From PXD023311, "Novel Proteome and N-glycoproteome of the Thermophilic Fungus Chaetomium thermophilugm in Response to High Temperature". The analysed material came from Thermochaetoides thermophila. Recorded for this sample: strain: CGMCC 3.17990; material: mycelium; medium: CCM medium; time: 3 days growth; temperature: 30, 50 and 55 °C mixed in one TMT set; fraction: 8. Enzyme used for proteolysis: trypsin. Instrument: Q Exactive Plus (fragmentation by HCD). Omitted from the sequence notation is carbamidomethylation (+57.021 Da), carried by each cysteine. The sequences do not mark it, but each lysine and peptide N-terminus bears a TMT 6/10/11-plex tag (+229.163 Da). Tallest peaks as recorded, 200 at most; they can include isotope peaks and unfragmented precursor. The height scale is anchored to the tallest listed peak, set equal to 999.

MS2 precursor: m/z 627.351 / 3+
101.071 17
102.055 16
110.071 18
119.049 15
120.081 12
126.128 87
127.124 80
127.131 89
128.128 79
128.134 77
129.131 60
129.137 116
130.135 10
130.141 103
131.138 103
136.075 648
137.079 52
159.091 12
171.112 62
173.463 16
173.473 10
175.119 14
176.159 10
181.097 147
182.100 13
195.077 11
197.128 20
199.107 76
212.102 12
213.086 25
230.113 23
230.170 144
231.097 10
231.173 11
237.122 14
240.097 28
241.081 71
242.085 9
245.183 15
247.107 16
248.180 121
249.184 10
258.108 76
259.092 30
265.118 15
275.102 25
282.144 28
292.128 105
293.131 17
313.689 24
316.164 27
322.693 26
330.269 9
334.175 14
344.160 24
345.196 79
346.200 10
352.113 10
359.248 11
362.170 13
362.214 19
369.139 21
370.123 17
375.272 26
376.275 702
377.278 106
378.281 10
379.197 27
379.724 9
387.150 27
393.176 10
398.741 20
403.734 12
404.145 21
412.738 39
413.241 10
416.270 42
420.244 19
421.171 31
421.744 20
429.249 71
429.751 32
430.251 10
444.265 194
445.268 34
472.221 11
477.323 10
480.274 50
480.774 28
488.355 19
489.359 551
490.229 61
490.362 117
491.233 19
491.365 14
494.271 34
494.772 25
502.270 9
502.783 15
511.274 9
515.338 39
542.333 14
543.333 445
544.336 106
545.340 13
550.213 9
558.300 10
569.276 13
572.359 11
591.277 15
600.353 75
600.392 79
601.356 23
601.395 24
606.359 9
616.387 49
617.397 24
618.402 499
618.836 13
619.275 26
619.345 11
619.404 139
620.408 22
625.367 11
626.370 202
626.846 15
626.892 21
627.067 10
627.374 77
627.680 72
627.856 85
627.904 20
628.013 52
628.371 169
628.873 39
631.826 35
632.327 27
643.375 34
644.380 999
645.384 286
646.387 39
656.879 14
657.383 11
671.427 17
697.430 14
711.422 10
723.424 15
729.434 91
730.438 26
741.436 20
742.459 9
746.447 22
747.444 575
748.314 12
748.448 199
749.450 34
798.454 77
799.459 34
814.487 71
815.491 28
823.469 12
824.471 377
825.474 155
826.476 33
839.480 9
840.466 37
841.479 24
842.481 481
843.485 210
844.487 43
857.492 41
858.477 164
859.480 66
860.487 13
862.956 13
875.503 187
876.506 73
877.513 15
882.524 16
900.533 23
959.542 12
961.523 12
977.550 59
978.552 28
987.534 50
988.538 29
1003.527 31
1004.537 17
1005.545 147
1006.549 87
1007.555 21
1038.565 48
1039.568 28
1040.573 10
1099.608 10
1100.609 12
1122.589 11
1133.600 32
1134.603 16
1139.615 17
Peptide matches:
* DVVTPTYQEELK (confidence 99%)
Matched intensity: 81%
Backbone bonds with an ion: 11 of 11
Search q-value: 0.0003
Protein: CTP synthase (CTHT_0000390, G0RXU2)
Species: Chaetomium thermophilum
Observed mass: 1879.031 Da
Order not fixed by the main ion series: none
Annotation: 101.071 immonium Q | 102.055 immonium E | 126.128 reporter | 127.124 reporter | 127.131 reporter | 128.128 reporter | 128.134 reporter | 129.131 reporter | 129.137 reporter | 130.135 reporter | 130.141 reporter | 131.138 reporter | 136.075 immonium Y | 137.079 immonium Y isotope | 171.112 internal TP-CO | 181.097 internal TP-H2O | 182.100 internal TP-H2O isotope | 199.107 internal TP | 230.113 internal QE-CO | 230.170 tag ion | 231.097 internal EE-CO | 231.173 tag ion isotope | 237.122 internal TY-CO | 240.097 internal QE-H2O | 241.081 internal EE-H2O | 242.085 internal EE-H2O isotope | 245.183 y2++ | 247.107 internal TY-H2O | 258.108 internal QE | 259.092 internal EE | 265.118 internal TY | 292.128 internal YQ | 293.131 internal YQ isotope | 344.160 internal PTY-H2O | 345.196 b1+ | 346.200 b1+ isotope | 359.248 y1-NH3+ | 362.170 internal PTY | 369.139 internal QEE-H2O | 376.275 y1+ | 377.278 y1+ isotope | 378.281 y1+ 2nd isotope | 387.150 internal QEE | 393.176 internal TYQ | 416.270 a2+ | 421.171 internal YQE | 429.249 y5-H2O++ | 429.751 y5-H2O++ isotope | 430.251 y5-H2O++ 2nd isotope | 444.265 b2+ | 445.268 b2+ isotope | 489.359 y2+ | 490.229 internal PTYQ | 490.362 y2+ isotope | 491.233 internal PTYQ isotope | 491.365 y2+ 2nd isotope | 511.274 y6-NH3++ | 515.338 a3+ | 543.333 b3+ | 544.336 b3+ isotope | 545.340 b3+ 2nd isotope | 550.213 internal YQEE | 600.392 y3-H2O+ | 601.395 y3-H2O+ isotope | 616.387 a4+ | 618.402 y3+ | 618.836 y8++ | 619.275 internal PTYQE | 644.380 b4+ | 645.384 b4+ isotope | 646.387 b4+ 2nd isotope | 723.424 b5-H2O+ | 729.434 y4-H2O+ | 730.438 y4-H2O+ isotope | 741.436 b5+ | 747.444 y4+ | 748.314 internal PTYQEE | 748.448 y4+ isotope | 749.450 y4+ 2nd isotope | 814.487 a6+ | 815.491 a6+ isotope | 824.471 b6-H2O+ | 825.474 b6-H2O+ isotope | 826.476 b6-H2O+ 2nd isotope | 842.481 b6+ | 843.485 b6+ isotope | 844.487 b6+ 2nd isotope | 857.492 y5-H2O+ | 858.477 y5-NH3+ | 859.480 y5-NH3+ isotope | 860.487 y5-NH3+ 2nd isotope | 875.503 y5+ | 876.506 y5+ isotope | 877.513 y5+ 2nd isotope | 977.550 a7+ | 978.552 a7+ isotope | 987.534 b7-H2O+ | 988.538 b7-H2O+ isotope | 1005.545 b7+ | 1006.549 b7+ isotope | 1007.555 b7+ 2nd isotope | 1038.565 y6+ | 1039.568 y6+ isotope | 1040.573 y6+ 2nd isotope | 1122.589 y7-NH3+ | 1133.600 b8+ | 1134.603 b8+ isotope | 1139.615 y7+